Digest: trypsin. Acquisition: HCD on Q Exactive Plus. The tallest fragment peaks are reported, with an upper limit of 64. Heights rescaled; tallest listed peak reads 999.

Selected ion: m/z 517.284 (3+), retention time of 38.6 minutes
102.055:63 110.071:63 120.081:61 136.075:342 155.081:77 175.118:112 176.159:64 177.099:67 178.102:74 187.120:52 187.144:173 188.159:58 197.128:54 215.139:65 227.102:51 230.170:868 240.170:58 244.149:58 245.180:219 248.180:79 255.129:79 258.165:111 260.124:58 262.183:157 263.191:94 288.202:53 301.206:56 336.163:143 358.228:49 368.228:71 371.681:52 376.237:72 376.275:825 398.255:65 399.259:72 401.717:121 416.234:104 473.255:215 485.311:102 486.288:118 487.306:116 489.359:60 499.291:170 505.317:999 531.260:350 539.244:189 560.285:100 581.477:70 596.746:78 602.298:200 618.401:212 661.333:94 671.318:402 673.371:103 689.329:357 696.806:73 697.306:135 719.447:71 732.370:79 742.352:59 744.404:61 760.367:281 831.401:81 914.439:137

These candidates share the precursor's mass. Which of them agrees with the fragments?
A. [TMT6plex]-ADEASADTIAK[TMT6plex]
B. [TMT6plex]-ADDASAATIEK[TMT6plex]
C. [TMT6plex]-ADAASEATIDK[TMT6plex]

The answer is B.

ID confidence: 99%
Labelled peaks: 505.32 [y2+] | 230.17 [intact tag] | 376.28 [y1+] | 671.32 [b5-H2O+] | 689.33 [b5+] | 531.26 [b3+] | 760.37 [b6+] | 618.40 [y3+] | 602.30 [b4+] | 187.14 [internal-TI-CO] | 914.44 [b8-H2O+] | 487.31 [y2-H2O+] | 416.23 [b2+] | 661.33 [a5+] | 831.40 [b7+] | 732.37 [a6+] | 719.45 [y4+] | 215.14 [internal-TI] | 102.06 [E immonium] | 742.35 [b6-H2O+] | 301.21 [b1+] | 197.13 [internal-TI-H2O]